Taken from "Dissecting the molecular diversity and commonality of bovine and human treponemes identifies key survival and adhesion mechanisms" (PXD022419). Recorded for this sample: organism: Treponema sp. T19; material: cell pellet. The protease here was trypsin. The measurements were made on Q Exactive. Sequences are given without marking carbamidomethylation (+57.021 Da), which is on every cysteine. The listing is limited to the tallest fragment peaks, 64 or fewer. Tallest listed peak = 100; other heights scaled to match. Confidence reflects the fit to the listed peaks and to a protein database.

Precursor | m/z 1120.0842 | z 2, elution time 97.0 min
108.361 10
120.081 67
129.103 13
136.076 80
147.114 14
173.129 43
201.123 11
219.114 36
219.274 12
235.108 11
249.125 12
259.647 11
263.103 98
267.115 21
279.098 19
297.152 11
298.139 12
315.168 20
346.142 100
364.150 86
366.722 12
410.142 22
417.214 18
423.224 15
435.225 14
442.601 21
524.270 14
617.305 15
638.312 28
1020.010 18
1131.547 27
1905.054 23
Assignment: FDTVNPTSSLALEILNTFEK
Confidence: high, 90%
Alternatives: none
Molecular formula: C101H159N23O34
Mass error: +5.3 ppm
Intensity explained: 58%
Backbone bonds with an ion: 6 of 19
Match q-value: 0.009
Protein match: HEAT repeat domain-containing protein (HMPREF9195_01524, A0AA87NPX7)
Precursor neutral mass: 2238.154 Da
Residues whose order the peaks leave open: F1-D2, V4-L15, F18-E19
Annotated peaks: b3-H2O = 346.142, b2 = 263.103, b3 = 364.150, immonium F = 120.081, int(TV-CO) = 173.129, y5 = 638.312, int(TVN) = 315.168, y3 = 423.224, y4 = 524.270, y1 = 147.114, y1-H2O = 129.103, int(TF) = 249.125, int(TV) = 201.123, a2 = 235.108